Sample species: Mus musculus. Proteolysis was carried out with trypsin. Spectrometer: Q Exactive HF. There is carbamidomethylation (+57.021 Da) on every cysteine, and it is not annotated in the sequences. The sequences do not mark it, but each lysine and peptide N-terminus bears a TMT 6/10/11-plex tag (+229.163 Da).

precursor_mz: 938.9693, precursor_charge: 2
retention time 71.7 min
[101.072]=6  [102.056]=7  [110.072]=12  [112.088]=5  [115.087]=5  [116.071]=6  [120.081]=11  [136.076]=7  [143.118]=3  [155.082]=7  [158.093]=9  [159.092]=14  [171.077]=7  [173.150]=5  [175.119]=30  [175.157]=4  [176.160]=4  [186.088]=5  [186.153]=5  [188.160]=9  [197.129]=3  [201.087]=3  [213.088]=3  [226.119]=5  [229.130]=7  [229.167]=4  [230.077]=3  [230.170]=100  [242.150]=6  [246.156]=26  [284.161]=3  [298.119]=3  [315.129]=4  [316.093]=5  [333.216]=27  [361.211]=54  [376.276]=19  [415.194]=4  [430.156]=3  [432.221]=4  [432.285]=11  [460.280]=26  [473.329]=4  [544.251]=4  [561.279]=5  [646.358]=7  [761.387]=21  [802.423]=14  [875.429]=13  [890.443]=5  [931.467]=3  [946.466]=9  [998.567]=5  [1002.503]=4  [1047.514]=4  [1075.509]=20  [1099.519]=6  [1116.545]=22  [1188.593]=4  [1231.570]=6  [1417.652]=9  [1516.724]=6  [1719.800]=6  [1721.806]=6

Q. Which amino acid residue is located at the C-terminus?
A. Arginine, symbol R.

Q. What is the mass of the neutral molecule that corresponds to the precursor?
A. The expression (m/z − 1.00728) × 2 evaluates to 1875.924 Da.

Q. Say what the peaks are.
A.
  101.072 imm(Q)
  102.056 imm(E)
  112.088 imm(R-NH3)
  158.093 y1-NH3
  159.092 imm(W)
  175.119 y1
  186.088 int. NA
  201.087 int. AE
  229.130 y2-NH3
  230.077 int. DN
  230.170 intact tag
  242.150 int. IQ
  246.156 y2
  315.129 int. NAE
  333.216 a1
  361.211 b1
  430.156 int. DNAE
  432.285 a2
  460.280 b2
  544.251 y4-NH3
  561.279 y4
  646.358 b3
  761.387 b4
  802.423 y6
  875.429 b5
  931.467 y7
  946.466 b6
  1002.503 y8
  1047.514 a7
  1075.509 b7
  1099.519 y9-NH3
  1116.545 y9
  1188.593 b8
  1231.570 y10
  1417.652 y11
  1516.724 y12

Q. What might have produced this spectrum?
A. {"MVWDNAEIQWEAR": "99%"}

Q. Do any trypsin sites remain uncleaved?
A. Zero missed sites.

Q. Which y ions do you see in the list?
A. y1, y2, y4, y6, y7, y8, y9, y10, y11 and y12.

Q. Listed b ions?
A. b1, b2, b3, b4, b5, b6, b7 and b8.

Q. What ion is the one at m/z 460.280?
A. Identity of m/z 460.280: b2 - the first 2 residues (MV), charge 1+.